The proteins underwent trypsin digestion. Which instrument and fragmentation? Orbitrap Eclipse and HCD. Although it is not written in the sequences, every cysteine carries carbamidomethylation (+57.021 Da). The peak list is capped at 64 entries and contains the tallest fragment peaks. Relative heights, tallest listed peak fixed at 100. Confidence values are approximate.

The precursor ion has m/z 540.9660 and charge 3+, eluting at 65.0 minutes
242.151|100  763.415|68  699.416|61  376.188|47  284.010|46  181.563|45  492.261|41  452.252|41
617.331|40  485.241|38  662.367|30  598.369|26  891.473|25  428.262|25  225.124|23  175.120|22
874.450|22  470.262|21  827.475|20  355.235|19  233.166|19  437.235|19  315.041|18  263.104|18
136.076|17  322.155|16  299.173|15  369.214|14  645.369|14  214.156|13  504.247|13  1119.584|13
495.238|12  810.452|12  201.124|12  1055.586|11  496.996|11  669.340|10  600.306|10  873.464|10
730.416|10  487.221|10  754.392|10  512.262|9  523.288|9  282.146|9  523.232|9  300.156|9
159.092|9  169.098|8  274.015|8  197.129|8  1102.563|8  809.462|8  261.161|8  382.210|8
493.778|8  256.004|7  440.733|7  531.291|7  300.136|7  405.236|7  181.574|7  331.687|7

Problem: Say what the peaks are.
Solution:
175.12 → y1 +R
322.16 → y2 +M(+15.99)
492.26 → y3 +K(+42.01)
662.37 → y4 +K(+42.01)
331.69 → y4++
763.42 → y5 +T
382.21 → y5++
891.47 → y6 +Q
1119.58 → y8 +DI
242.15 → b2 +LQ
355.24 → b3 +I
617.33 → b5 +FD
730.42 → b6 +I
428.26 → y3-CH4SO
598.37 → y4-CH4SO
699.42 → y5-CH4SO
827.48 → y6-CH4SO
873.46 → y6-H2O
874.45 → y6-NH3
437.24 → y6-H2O++
493.78 → y7-H2O++
1055.59 → y8-CH4SO
1102.56 → y8-NH3
225.12 → b2-NH3
600.31 → b5-NH3
214.16 → a2
233.17 → internal-IF-CO
261.16 → internal-IF
263.10 → internal-FD
376.19 → internal-IFD
504.25 → internal-QIFD

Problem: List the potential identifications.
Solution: LQIFDIQTK(+42.01)K(+42.01)M(+15.99)R
Match confidence: fairly confident
Not ruled out: none

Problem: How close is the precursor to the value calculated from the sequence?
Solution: The error is +3.5 ppm relative to the theoretical m/z of 540.9641.

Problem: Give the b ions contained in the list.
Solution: b2, b3, b5 and b6.